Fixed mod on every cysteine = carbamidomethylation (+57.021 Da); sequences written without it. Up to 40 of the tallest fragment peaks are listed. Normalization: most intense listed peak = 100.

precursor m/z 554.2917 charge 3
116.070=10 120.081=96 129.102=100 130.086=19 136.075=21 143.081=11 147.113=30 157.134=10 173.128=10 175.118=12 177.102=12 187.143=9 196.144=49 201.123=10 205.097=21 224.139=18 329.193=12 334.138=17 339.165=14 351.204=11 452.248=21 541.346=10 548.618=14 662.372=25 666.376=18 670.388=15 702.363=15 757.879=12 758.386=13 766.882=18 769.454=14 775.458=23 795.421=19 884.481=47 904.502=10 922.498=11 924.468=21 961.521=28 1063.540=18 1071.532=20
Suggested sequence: KEGFKFEETLTGFK - 99%
PTMs: none
Molecular formula: C78H117N17O23
Monoisotopic mass: 1659.8508 Da
Precursor mass error: +1.5 ppm
Intensity explained: 51%
Cleavages seen: 9 of 13
Source protein: Phosphoglucomutase-2 (100117450, A0A7M7LLI5)
Species: Nasonia vitripennis
Neutral mass: 1659.853 Da
What each peak is: Imm-F = 120.081, y1-H2O = 129.102, y1-NH3 = 130.086, y1 = 147.113, internal EGF = 334.138, y3 = 351.204, y4 = 452.248, precursor-NH3^3 = 548.618, y6 = 666.376, y12^2 = 702.363, b13^2 = 757.879, b13^2 M+1 = 758.386, y13^2 = 766.882, y7 = 795.421, y8 = 924.468, y9 = 1071.532

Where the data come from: The sample material stems from Nasonia vitripennis. Protein digestion was performed with trypsin. The experiment used Q Exactive HF as its mass spectrometer.